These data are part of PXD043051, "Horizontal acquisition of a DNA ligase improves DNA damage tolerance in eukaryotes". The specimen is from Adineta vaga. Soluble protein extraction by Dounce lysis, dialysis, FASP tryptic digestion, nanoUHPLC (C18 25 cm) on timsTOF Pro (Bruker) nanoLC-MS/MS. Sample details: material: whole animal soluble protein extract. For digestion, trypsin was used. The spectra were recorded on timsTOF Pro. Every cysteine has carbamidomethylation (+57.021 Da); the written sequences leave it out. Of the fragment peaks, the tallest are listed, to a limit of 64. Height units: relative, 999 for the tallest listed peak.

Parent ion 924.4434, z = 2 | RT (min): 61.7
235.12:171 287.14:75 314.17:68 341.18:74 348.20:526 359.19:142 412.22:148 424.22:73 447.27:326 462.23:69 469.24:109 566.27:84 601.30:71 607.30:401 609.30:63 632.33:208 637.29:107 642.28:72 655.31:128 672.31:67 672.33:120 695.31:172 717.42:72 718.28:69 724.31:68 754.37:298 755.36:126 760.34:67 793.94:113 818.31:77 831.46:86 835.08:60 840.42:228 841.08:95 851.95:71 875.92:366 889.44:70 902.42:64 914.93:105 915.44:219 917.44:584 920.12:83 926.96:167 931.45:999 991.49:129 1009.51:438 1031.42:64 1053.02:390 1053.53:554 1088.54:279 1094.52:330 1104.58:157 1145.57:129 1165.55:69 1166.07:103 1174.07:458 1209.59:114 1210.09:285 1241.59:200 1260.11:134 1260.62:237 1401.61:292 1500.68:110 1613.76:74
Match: PHIVCFYPSDAVSAER [99%]
Elemental formula: C82H122N22O25S
Theoretical neutral mass: 1846.8672 Da
Bonds covered: 9 of 15
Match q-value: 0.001
Specificity: one end was not made by the enzyme
Stretches of unproven order: P8-D10, A11-V12, S13-R16
Assignments: [(235.12, "b2"), (287.14, "y2-NH3"), (348.20, "b3"), (447.27, "b4"), (462.23, "y4"), (607.30, "b5"), (632.33, "y6"), (754.37, "b6"), (875.92, "y15^2"), (889.44, "a7"), (915.44, "p-H2O^2"), (917.44, "b7"), (931.45, "y9"), (1094.52, "y10"), (1241.59, "y11"), (1401.61, "y12"), (1500.68, "y13"), (1613.76, "y14")]